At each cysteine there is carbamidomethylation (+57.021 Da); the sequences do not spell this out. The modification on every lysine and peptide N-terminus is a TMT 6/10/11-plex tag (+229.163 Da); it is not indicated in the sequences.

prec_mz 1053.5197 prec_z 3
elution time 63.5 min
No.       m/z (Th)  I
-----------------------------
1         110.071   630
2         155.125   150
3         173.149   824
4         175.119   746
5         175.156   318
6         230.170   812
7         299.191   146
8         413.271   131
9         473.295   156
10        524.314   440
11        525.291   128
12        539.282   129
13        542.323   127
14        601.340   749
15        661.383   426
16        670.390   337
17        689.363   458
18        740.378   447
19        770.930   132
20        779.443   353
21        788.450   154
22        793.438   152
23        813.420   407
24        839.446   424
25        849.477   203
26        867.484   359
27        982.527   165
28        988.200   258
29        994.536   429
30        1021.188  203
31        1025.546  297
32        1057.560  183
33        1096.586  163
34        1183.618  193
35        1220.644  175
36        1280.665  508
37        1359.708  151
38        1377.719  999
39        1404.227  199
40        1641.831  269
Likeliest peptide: SRS[Phospho]PLDKDT[Phospho]YPPSASVVGASVGGHR
ID confidence: 35%
Other candidates: S[Phospho]RSPLDKDT[Phospho]YPPSASVVGASVGGHR - 30%; SRS[Phospho]PLDKDTY[Phospho]PPSASVVGASVGGHR - 20%; S[Phospho]RSPLDKDTY[Phospho]PPSASVVGASVGGHR - 15%
Positional isomers that this scan does not fully resolve.
Protein match: RNA-binding protein 15 (RBM15, Q96T37) | Protein positions: 257-281 | Neutral mass: 3157.537 Da
Peak annotations under the best match:
m/z 175.119: y1
m/z 525.291: y5
m/z 740.378: y8
m/z 839.446: y9
m/z 1025.546: y11
m/z 1096.586: y12
m/z 1183.618: y13
m/z 1280.665: y14
m/z 1377.719: y15
m/z 689.363: y15++
m/z 1359.708: y15-H2O
m/z 542.323: b3-H3PO4
m/z 867.484: b6-H3PO4
m/z 670.390: b8-H3PO4++
m/z 473.295: int(DK)
m/z 539.282: int(PPSASV)
m/z 110.071: imm(H)
m/z 230.170: tag ion

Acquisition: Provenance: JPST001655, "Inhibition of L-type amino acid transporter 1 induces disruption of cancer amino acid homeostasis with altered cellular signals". The analysed material came from Homo sapiens. The sample: material: biliary tract cancer cells; strain: KKU-100; time: 15 min; extract: Fe(III)-IMAC phosphopeptide enrichment. Peptides were generated by digestion with trypsin. The peptides were measured on Q Exactive.